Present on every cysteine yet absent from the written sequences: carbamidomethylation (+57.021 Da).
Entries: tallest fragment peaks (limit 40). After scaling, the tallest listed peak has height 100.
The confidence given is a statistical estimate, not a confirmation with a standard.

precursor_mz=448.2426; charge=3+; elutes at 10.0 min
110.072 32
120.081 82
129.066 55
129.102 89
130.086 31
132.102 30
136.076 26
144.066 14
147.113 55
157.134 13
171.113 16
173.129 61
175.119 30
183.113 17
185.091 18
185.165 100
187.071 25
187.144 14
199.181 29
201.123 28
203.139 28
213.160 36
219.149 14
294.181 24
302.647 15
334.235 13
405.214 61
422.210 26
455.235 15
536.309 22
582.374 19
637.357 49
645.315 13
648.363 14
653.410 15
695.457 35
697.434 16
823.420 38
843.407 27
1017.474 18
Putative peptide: VLISSPTW(+3.99)GNHK
Confidence: highly likely, 90%
Competing matches: none
Molecular formula: C60H95N17O18
Calculated monoisotopic mass: 1341.7041 Da
Explained intensity: 35%
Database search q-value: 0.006
Protein match: aspartate transaminase (LOC100831644, I1IDH8)
Position in protein: 176-187
Protein's organism: Brachypodium distachyon
Precursor neutral mass: 1341.706 Da
Order not fixed by the main ion series: V1-L2, P6-T7, G9-H11
Peak assignments: 147.11 -> y1, 455.24 -> y4, 645.32 -> y5, 843.41 -> y7, 422.21 -> y7²⁺, 1017.47 -> y9, 213.16 -> b2, 129.10 -> y1-H2O, 130.09 -> y1-NH3, 185.17 -> a2, 110.07 -> Imm-H

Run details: Sampled organism(s): Brachypodium distachyon. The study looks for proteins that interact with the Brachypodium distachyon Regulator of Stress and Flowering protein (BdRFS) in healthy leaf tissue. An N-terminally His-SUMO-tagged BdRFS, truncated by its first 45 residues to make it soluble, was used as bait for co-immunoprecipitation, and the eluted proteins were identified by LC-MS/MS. Sample details: material: leaf; health: healthy; extract: co-immunoprecipitation eluate, in-gel trypsin digest. Protease: trypsin. The instrument was Q Exactive HF, and the fragmentation method was HCD.